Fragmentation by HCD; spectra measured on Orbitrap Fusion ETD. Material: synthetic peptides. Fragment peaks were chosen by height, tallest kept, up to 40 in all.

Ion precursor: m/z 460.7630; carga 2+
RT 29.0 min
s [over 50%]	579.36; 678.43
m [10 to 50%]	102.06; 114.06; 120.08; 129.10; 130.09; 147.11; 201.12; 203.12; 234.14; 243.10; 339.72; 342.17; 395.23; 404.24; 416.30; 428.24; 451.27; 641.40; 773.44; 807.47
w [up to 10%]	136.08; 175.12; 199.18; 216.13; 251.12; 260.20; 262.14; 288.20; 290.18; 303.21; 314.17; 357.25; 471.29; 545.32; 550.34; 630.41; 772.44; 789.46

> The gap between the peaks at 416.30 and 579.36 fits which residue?
The spacing comes out at 163.06. That corresponds to tyrosine (Y), residue mass 163.06.

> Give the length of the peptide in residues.
Its length is 7 residues.

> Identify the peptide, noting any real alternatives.
[Acetyl]-AEVYLRK
Reliability: 90%

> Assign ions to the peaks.
| m/z | ion |
|---|---|
| 102.06 | immonium E |
| 114.06 | b1+ |
| 129.10 | y1-H2O+ |
| 130.09 | y1-NH3+ |
| 136.08 | immonium Y |
| 147.11 | y1+ |
| 243.10 | b2+ |
| 290.18 | y4++ |
| 303.21 | y2+ |
| 314.17 | a3+ |
| 339.72 | y5++ |
| 342.17 | b3+ |
| 395.23 | y6-H2O++ |
| 404.24 | y6++ |
| 416.30 | y3+ |
| 579.36 | y4+ |
| 678.43 | y5+ |
| 789.46 | y6-H2O+ |
| 807.47 | y6+ |

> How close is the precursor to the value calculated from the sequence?
The calculated m/z equals 460.7636; accordingly, the error equals -1.4 ppm.

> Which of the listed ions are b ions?
b1, b2 and b3.

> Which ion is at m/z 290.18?
m/z: 290.18 | Ion: y4++ | Description: the last 4 residues (YLRK), charge 2+

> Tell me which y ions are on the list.
y1, y2, y3, y4, y5 and y6.